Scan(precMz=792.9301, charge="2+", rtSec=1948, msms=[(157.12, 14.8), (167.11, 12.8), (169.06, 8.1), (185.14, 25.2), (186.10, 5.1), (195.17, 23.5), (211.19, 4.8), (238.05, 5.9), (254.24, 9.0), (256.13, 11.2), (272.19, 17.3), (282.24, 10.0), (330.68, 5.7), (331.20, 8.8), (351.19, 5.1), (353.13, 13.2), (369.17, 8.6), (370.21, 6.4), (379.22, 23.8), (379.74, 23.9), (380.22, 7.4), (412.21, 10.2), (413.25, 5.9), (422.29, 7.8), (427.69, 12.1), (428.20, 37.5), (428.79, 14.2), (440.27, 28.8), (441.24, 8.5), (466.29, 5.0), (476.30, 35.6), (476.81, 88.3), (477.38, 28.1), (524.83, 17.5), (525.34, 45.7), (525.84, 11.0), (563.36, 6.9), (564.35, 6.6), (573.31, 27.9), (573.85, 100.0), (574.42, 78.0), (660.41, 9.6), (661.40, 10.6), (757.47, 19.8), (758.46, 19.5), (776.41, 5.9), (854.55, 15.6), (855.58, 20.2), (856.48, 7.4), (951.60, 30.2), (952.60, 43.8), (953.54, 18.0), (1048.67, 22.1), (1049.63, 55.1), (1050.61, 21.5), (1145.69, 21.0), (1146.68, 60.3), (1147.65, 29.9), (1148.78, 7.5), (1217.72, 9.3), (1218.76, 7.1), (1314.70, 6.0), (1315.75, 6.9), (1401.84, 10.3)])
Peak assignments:
157.12	a2 or y1-H2O
167.11	b2-H2O
185.14	b2
254.24	y2-H2O or b3-H2O
272.19	b3 or y2
351.19	b4-H2O
369.17	b4 or y3
412.21	a5
422.29	b5-H2O
428.20	y8²⁺
440.27	b5
441.24	b5 13C
466.29	y4
476.30	y9²⁺
524.83	y10²⁺
563.36	y5
573.31	y11²⁺
660.41	y6
757.47	y7
854.55	y8
951.60	y9
1048.67	y10
1145.69	y11
Peptide call: SPSPAPPPPPPPPPPR - confident, 99%
Mods: none; Elemental formula: C75H113N19O19; Calculated monoisotopic mass: 1583.8460 Da; Precursor error: -0.2 ppm; Intensity explained: 31%; Bonds covered: 9 of 15; From protein: Serine/arginine repetitive matrix protein 1 (Srrm1, Q52KI8); Location: 572-587; Precursor neutral mass: 1583.846 Da; Order not fixed by the main ion series: S1-P2, S3-A5, P13-R16

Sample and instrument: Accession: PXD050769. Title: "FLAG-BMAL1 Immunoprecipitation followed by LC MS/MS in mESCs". The sample derives from Mus musculus. Recorded for this sample: strain: embryonic stem cells; material: nuclear extract; genotype: FLAG-BMAL1 expressing; treatment: anti-FLAG immunoprecipitation; extract: anti-FLAG pull-down, on-bead tryptic digest. The proteins were cleaved with trypsin. Instrument: LTQ Orbitrap; fragmentation: HCD. Fragment m/z values are accurate only to about 0.5.